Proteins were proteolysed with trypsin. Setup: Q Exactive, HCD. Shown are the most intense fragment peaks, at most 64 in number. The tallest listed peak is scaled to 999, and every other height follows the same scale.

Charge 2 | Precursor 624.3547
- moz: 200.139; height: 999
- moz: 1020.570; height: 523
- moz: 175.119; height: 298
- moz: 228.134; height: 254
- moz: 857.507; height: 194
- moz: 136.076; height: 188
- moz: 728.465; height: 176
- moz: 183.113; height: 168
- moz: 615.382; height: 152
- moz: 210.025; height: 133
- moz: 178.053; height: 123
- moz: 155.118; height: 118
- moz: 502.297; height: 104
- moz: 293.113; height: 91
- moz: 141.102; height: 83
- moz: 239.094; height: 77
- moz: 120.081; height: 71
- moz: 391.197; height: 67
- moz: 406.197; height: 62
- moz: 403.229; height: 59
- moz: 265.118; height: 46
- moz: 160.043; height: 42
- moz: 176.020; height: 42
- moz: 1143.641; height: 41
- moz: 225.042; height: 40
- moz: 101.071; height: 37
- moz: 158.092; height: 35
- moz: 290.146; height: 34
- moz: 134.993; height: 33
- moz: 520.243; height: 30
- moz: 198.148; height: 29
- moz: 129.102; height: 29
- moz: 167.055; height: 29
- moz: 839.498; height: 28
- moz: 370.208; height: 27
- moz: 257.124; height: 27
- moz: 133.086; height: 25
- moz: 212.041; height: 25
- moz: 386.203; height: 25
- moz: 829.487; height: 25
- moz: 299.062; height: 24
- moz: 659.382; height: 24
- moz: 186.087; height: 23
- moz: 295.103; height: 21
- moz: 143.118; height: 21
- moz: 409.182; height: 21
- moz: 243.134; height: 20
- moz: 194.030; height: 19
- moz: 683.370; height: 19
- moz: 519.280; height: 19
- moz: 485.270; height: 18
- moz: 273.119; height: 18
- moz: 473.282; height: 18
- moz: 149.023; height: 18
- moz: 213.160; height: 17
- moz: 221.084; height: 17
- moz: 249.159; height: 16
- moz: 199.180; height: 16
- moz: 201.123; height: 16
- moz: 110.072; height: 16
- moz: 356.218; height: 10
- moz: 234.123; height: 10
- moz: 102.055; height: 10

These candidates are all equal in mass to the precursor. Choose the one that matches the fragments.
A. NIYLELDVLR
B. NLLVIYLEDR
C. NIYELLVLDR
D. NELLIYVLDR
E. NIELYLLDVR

NIYELLVLDR, candidate C. How many b and y ions does each candidate match? 7 for A, 4 for B, 11 for C, 4 for D and 5 for E.

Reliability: 0.99
Peak annotations:
m/z 200.139: a2
m/z 1020.570: y8
m/z 175.119: y1
m/z 228.134: b2
m/z 857.507: y7
m/z 136.076: immonium Y
m/z 728.465: y6
m/z 615.382: y5
m/z 502.297: y4
m/z 293.113: int. YE
m/z 391.197: b3
m/z 406.197: int. IYE
m/z 403.229: y3
m/z 265.118: int. YE-CO
m/z 158.092: y1-NH3
m/z 290.146: y2
m/z 520.243: b4
m/z 839.498: y7-H2O
m/z 386.203: y3-NH3
m/z 243.134: int. EL
m/z 519.280: int. IYEL
m/z 485.270: y4-NH3
m/z 273.119: y2-NH3
m/z 213.160: int. LV
m/z 356.218: int. ELL
m/z 102.055: immonium E